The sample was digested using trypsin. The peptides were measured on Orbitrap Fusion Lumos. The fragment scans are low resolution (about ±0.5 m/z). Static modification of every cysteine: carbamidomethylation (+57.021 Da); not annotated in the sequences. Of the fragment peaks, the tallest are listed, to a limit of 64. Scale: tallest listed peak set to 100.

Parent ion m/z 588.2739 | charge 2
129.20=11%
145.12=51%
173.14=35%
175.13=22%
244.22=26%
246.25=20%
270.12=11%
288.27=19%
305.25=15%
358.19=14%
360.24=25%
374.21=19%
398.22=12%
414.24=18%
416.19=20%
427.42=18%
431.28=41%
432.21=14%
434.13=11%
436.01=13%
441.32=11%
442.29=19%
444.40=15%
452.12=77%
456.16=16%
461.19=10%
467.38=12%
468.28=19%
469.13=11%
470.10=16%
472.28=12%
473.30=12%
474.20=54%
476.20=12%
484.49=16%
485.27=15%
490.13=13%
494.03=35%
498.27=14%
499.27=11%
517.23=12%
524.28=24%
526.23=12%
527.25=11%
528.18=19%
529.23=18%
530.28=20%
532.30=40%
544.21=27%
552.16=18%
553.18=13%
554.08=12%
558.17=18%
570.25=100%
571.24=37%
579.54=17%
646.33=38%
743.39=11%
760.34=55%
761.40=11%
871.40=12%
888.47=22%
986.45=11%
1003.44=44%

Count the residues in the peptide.
It contains 11 residues.

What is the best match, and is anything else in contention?
#1 TADQNNTANAR, secure

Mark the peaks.
y1 at 175.13 | y2 at 246.25 | y3 at 360.24 | y4 at 431.28 | y5 at 532.30 | y6 at 646.33 | y7 at 760.34 | y8 at 888.47 | y9 at 1003.44 | b2 at 173.14 | b3 at 288.27 | b4 at 416.19 | b5 at 530.28 | y4-NH3 at 414.24 | y7-NH3 at 743.39 | y8-NH3 at 871.40 | y9-NH3 at 986.45 | b3-H2O at 270.12 | b4-H2O at 398.22 | a2 at 145.12 | parent-H2O^2+ at 579.54 | y4 isotope at 432.21 | y7 isotope at 761.40

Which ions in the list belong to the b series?
b2, b3, b4 and b5.

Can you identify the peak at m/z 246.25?
That peak, m/z 246.25, is y2: the last 2 residues (AR), charge 1+.